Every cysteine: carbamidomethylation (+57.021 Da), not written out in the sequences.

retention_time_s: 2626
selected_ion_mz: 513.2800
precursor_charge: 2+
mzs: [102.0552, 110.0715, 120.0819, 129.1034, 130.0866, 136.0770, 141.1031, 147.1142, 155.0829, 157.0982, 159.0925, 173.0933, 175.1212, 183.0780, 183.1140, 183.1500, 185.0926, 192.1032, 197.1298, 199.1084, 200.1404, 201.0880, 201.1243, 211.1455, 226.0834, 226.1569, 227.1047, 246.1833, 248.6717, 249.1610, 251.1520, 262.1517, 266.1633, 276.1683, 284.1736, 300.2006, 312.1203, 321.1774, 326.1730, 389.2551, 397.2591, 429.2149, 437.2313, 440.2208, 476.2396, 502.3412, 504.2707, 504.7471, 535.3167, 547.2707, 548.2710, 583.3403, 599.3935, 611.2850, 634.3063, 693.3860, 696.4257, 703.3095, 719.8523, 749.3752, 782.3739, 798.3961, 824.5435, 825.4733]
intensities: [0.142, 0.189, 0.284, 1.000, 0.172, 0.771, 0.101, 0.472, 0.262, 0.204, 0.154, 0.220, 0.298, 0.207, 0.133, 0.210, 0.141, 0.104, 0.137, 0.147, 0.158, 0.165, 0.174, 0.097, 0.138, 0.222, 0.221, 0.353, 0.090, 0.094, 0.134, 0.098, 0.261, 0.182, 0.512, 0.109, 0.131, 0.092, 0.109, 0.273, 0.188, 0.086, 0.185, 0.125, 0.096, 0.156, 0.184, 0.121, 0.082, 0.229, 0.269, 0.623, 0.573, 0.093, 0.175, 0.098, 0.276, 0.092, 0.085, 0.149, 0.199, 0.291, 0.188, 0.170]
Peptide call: Q[+0.9840]AEIWLHK
Match confidence: 0.99
Chemical formula: C48H72N12O13 | Theoretical neutral mass: 1024.5342 Da | Bond coverage: 6 of 7 | Neutral mass: 1024.545 Da
Ions assigned: 147.1142 y1+, 284.1736 y2+, 397.2591 y3+, 583.3403 y4+, 696.4257 y5+, 825.4733 y6+, 201.0880 b2+, 440.2208 b7++, 129.1034 y1-H2O+, 130.0866 y1-NH3+, 266.1633 y2-H2O+, 183.0780 b2-H2O+, 312.1203 b3-H2O+, 611.2850 b5-H2O+, 102.0552 a1+, 173.0933 a2+, 504.2707 p-H2O++, 429.2149 int(EIW), 437.2313 int(WLH), 110.0715 Imm-H, 159.0925 Imm-W

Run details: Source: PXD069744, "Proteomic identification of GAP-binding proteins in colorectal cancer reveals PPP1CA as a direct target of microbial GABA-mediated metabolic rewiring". The specimen is from Homo sapiens. The sample: strain: RKO; material: cell lysate; health: colorectal cancer; treatment: glyceraldehyde 3-phosphate. The protein sample was treated with trypsin for digestion. Data were collected with HCD fragmentation on Orbitrap Fusion Lumos.